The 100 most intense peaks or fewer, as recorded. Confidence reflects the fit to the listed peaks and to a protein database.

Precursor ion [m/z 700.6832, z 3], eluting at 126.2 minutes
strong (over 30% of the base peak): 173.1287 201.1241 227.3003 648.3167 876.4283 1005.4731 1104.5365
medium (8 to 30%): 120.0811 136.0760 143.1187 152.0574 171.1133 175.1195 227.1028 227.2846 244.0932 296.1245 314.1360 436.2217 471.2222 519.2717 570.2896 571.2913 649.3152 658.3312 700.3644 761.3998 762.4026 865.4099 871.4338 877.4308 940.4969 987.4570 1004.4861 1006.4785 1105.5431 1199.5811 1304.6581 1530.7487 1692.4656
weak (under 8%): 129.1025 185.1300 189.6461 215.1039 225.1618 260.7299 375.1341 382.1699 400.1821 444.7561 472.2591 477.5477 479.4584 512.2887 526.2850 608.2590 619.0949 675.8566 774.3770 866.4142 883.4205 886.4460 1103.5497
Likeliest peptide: VAVDGQPESIVQ(deam)DIENMVR [strong]
Modified residues: deamidation on Q12
Molecular formula: C88H146N24O33S
Calculated mass: 2099.0205 Da
Precursor mass error: +3.5 ppm
Intensity explained: 58%
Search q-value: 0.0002
Measured neutral mass: 2099.028 Da
Residues the ladder does not order: V1-A2, V3-Q6, P7-E8, N16-V18
Ions assigned:
| m/z | ion |
|---|---|
| 143.1187 | a2 |
| 171.1133 | b2 |
| 173.1287 | internal-SI-CO |
| 175.1195 | y1 |
| 201.1241 | internal-SI |
| 215.1039 | internal-VD |
| 227.1028 | internal-PE |
| 244.0932 | internal-EN |
| 296.1245 | internal-PES-H2O |
| 314.1360 | internal-PES |
| 375.1341 | internal-ENM |
| 400.1821 | internal-VDGQ |
| 519.2717 | y4 |
| 526.2850 | internal-PESIV |
| 570.2896 | b6 |
| 571.2913 | b6 iso1 |
| 648.3167 | y5 |
| 649.3152 | y5 iso1 |
| 761.3998 | y6 |
| 762.4026 | y6 iso1 |
| 865.4099 | b9-H2O |
| 866.4142 | b9-H2O iso1 |
| 876.4283 | y7 |
| 877.4308 | y7 iso1 |
| 883.4205 | b9 |
| 987.4570 | y8-H2O |
| 1005.4731 | y8 |
| 1006.4785 | y8 iso1 |
| 1104.5365 | y9 |
| 1105.5431 | y9 iso1 |
| 1304.6581 | y11 |
| 1530.7487 | y13 |

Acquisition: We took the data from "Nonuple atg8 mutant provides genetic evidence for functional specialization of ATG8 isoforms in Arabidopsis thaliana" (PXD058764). Taxon: Arabidopsis thaliana. Experimental condition: strain: Col-0; material: seedlings, 7-day-old; extract: streptavidin pull-down of biotinylated proteins, on-bead trypsin digest. The protease here was trypsin. Fragmentation by HCD; spectra measured on Orbitrap Exploris 480.